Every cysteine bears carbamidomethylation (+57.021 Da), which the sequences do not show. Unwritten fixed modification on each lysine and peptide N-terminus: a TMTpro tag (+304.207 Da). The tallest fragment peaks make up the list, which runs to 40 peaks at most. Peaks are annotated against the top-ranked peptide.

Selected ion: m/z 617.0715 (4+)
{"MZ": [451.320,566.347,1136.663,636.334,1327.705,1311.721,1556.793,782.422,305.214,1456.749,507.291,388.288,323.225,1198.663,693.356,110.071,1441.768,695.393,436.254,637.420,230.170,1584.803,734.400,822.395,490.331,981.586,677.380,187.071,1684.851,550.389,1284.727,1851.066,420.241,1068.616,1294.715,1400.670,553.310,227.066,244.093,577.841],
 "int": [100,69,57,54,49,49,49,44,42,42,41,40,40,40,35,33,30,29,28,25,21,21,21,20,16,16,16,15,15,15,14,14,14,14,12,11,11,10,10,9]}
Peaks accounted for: 451.320 is y(1), 566.347 is y(2), 695.393 is y(3), 782.422 is y(4), 436.254 is b(1), 507.291 is b(2), 636.334 is b(3), 693.356 is b(4), 822.395 is b(5), 1311.721 is b(7), 677.380 is y(3)-H2O, 187.071 is int EG, 244.093 is int DQ, 490.331 is int GK, 734.400 is int GKED, 305.214 is whole tag
Best match: MAEGEGKEDQSEDK
Confidence: very high
Alternatives: nothing close
Chemical formula: C84[13C]21H172N20[15N]6O38S
Calculated monoisotopic mass: 2464.2573 Da
Error: -0.2 ppm
Share of listed intensity explained: 50%
Cleavages seen: 10 of 13
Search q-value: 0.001
Observed mass: 2464.257 Da

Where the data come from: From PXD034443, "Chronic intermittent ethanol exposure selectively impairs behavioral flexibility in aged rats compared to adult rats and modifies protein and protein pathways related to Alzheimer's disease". Species of origin: Rattus norvegicus. Conditions of this sample: material: hippocampus; time: young adult (8 weeks old at start); tmt mix: ethanol gavage and water gavage rats; fraction: 15. Digestion: trypsin. The instrument in this experiment was Q Exactive HF.